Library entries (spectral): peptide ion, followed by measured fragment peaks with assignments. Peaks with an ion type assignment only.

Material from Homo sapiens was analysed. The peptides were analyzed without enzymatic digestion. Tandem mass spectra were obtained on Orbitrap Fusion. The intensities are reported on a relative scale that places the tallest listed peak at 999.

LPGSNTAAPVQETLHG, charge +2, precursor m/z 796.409
110.071 215 immonium H
183.149 37 a2
213.098 308 y2
325.186 45 PVQ internal
355.197 50 b4
356.158 58 PGSN internal
454.233 45 PVQE internal
555.279 83 PVQET internal
712.364 185 b8
787.408 67 p-18^2
880.455 983 y8
908.485 109 b10
951.489 326 y9
1022.531 297 y10
1123.575 214 y11
1266.640 74 b13
1324.656 92 y13
1478.729 670 y15
1591.810 999 p
Certainty: 0.99

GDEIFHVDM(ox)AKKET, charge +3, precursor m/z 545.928
102.054 136 y1-18
110.071 87 immonium H
145.060 116 a2
173.055 317 b2
231.097 82 y2-18
245.076 74 DE internal
285.134 219 FH internal
302.098 294 b3
377.202 121 y3
469.233 72 y8^2
527.257 96 EIFH internal
774.397 74 y7-64
838.396 151 y7
873.466 111 y8-64
937.461 227 y8
1010.520 213 y9-64
1074.523 697 y9
1157.594 378 y10-64
1203.578 167 y10-18
1221.590 999 y10
1270.678 161 y11-64
1334.676 469 y11
1399.718 173 y12-64
1445.709 597 y12-18
1463.716 288 y12
1635.757 165 p
Certainty: 0.99

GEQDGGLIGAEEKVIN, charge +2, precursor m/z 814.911
101.070 163 immonium Q
133.060 164 y1
187.071 104 b2
244.093 231 QD internal
246.144 201 y2
343.161 121 DGGL internal
387.150 202 GAEE internal
430.155 121 b4
473.306 115 y4
602.352 96 y5
629.289 119 a7
639.269 101 b7-18
657.284 366 b7
731.392 107 y6
752.356 86 b8-18
770.366 261 b8
842.426 90 y8-17
859.452 999 y8
954.519 270 y9-18
972.537 483 y9
1182.641 155 y12-17
1199.662 234 y12
1314.681 158 y13
1383.669 323 b14
Certainty: 0.99